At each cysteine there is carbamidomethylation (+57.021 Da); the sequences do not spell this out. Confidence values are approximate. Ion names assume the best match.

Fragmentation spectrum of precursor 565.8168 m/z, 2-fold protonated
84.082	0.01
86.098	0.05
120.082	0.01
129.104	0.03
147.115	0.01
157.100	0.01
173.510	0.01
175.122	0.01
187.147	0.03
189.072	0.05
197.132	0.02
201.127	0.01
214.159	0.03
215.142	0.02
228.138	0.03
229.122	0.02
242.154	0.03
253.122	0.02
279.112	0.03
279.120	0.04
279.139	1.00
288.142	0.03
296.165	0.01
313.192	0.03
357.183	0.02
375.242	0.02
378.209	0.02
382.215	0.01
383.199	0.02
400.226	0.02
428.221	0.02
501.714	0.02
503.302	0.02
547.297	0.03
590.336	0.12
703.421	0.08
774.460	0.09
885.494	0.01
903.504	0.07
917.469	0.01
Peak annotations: imm L/I = 86.098, y1+ = 175.122, b3+ = 228.138, b4+ = 357.183, y3+ = 375.242, a5+ = 400.226, b5+ = 428.221, y4+ = 503.302, y5+ = 590.336, y6+ = 703.421, y7+ = 774.460, y8-H2O+ = 885.494, y8+ = 903.504
Top candidate: AGVEAISQSLR
Chance of being right: 99%
Also possible: none found
PTMs: none; Elemental formula: C47H83N15O17; Mass error: +8.8 ppm; Explained intensity: 26%; Bond coverage: 7 of 10; Source protein: Proteasome subunit alpha type-6 (PRE5, P40302); Precursor neutral mass: 1129.619 Da

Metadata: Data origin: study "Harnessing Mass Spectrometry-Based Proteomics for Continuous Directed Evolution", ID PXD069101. Material from Saccharomyces cerevisiae was analysed. The sample: method: nano C18 LC, Orbitrap Fusion DDA, label-free. Peptides were produced with trypsin as the protease. Method used for fragmentation: HCD.